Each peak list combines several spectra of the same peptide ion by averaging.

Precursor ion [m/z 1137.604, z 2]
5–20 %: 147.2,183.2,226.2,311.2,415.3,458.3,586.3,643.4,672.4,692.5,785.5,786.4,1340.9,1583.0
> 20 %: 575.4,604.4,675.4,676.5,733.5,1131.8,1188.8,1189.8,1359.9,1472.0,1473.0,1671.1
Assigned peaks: y1 (147.2), b5-H2O (458.3), y5 (575.4), b6-H2O (586.3), b6 (604.4), b7 (675.4), y6 (676.5), y7 (733.5), b8-H2O (785.5), y11 (1131.8), y12 (1188.8), y12 iso1 (1189.8), y14-H2O (1340.9), y15 (1472.0), y15 iso1 (1473.0), y16-NH3 (1583.0), y17 (1671.1)
ID: AMADSQAQLGIGSVVLGTVESLK, probable
Formula: C97H168N26O34S; Monoisotopic mass: 2273.1937 Da; Bonds covered: 9 of 22

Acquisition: Sampled organism(s): Zea mays. The fragments were produced by HCD. Fragment m/z values are accurate only to about 0.5.